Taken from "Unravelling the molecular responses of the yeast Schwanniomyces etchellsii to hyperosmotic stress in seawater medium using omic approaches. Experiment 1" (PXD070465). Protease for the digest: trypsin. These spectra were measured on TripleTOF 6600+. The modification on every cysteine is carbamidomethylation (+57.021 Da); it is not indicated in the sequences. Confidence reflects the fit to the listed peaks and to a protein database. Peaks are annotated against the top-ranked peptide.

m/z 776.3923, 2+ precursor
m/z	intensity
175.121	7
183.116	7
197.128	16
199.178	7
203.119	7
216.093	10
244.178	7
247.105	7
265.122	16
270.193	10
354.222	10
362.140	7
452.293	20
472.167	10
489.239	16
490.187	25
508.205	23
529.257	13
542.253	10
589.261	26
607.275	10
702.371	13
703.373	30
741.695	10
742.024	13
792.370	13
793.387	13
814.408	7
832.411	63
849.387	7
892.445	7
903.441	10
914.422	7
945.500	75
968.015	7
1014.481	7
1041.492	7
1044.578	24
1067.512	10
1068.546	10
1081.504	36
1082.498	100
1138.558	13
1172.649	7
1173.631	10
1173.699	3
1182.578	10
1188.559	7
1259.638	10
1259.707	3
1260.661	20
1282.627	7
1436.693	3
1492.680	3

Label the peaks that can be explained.
y1 = 175.121, y4 = 489.239, y6 = 703.373, y7 = 832.411, y8 = 945.500, y9 = 1044.578, y10 = 1172.649, y11 = 1259.638, b4 = 508.205, b5 = 607.275, b7 = 849.387, y7-H2O = 814.408, b3-H2O = 362.140, b4-H2O = 490.187, b5-H2O = 589.261, a2 = 265.122

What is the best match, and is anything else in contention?
1. EYSQVIETLNEAR [good, 90%]